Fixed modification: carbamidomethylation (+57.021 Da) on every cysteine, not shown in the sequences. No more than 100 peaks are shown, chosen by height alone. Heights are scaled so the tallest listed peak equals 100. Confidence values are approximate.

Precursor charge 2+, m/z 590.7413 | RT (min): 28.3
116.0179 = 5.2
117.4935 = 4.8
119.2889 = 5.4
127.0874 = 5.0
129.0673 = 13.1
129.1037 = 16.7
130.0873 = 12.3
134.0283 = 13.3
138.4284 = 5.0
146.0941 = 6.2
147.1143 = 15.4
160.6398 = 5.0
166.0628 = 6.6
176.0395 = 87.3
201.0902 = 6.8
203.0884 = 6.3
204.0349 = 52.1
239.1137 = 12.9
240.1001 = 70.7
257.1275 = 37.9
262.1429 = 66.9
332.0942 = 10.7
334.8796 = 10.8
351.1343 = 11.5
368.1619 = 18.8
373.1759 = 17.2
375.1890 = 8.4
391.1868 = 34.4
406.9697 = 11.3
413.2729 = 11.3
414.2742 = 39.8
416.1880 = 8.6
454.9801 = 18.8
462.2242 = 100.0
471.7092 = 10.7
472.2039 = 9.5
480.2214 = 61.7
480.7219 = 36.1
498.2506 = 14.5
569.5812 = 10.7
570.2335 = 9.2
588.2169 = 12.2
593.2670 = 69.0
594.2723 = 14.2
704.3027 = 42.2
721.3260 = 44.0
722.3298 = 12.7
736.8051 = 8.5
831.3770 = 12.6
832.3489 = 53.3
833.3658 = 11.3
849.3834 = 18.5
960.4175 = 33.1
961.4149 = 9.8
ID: (+43.01)-CQQQMAEDK, 99%
Mods: carbamylation on the N-terminus; Theoretical neutral mass: 1179.4649 Da; Error: +2.7 ppm; Bond coverage: 7 of 8; Protein: NF-kappa-B essential modulator (IKBKG, Q9Y6K9); Position in protein: 131-139; Species: Homo sapiens; Neutral mass: 1179.468 Da; Stretches of unproven order: C1-Q2
Matched peaks:
y4	462.2242
y5	593.2670
y2	262.1429
y8-H2O^2	480.2214
y6	721.3260
y6-NH3	704.3027
QQ internal	257.1275
y8-H2O^2 isotope	480.7219
y3	391.1868
y8-NH3	960.4175
y7	849.3834
y3-H2O	373.1759
y1-H2O	129.1037
y1	147.1143
y5 isotope	594.2723
y6 isotope	722.3298
y7-H2O	831.3770
y1-NH3	130.0873
y8-NH3 isotope	961.4149
y7-H2O^2	416.1880
AE internal	201.0902
MA internal	203.0884

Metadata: Taxonomy: Homo sapiens. The sample was digested using trypsin. Fragmented by HCD.